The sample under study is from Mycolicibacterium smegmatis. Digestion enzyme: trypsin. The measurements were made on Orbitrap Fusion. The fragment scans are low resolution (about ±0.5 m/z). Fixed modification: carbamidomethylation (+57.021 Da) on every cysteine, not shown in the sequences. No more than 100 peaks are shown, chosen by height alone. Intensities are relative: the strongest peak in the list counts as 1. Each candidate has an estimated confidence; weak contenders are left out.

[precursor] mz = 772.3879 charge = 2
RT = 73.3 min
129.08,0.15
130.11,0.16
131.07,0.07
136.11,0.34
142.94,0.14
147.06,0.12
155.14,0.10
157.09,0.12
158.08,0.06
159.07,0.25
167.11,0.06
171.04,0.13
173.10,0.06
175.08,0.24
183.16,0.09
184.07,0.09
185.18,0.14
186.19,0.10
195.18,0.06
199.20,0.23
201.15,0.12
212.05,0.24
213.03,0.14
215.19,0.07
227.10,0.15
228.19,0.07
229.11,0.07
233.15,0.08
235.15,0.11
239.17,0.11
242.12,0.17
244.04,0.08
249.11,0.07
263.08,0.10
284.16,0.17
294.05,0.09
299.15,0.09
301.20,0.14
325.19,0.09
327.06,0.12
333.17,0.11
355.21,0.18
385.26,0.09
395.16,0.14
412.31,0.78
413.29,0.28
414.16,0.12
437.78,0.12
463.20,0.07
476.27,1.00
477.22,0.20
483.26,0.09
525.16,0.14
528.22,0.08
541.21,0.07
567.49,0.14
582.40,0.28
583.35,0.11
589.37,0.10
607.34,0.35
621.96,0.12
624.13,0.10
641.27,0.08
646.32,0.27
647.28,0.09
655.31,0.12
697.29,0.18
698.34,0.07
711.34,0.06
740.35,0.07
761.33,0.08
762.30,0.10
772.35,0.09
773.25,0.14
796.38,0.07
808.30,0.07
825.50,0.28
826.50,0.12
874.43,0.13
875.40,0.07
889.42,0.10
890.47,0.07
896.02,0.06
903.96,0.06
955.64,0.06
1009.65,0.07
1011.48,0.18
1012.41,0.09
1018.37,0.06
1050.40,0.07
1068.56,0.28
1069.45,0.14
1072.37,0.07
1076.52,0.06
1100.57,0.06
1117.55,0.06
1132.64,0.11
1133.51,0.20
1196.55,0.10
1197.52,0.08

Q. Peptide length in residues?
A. The peptide is 14 residues long.

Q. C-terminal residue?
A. Arginine, symbol R.

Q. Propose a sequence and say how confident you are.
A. GLIQGWQDGIPGM(ox)R
Estimated probability: 0.99
Runners-up: none

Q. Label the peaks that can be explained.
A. 157.09 is y1-H2O | 159.07 is immonium W | 171.04 is b2 | 175.08 is y1 | 284.16 is b3 | 395.16 is b4-NH3 | 412.31 is b4 | 413.29 is b4 iso1 | 476.27 is y4 | 477.22 is y4 iso1 | 589.37 is y5 | 646.32 is y6 | 647.28 is y6 iso1 | 655.31 is b6 | 761.33 is y7 | 889.42 is y8 | 890.47 is y8 iso1 | 1068.56 is b10 | 1069.45 is b10 iso1 | 1132.64 is y10

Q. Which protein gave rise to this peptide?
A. Peptidyl-prolyl cis-trans isomerase (MSMEI_5515, I7FKY7), residues 68 to 81.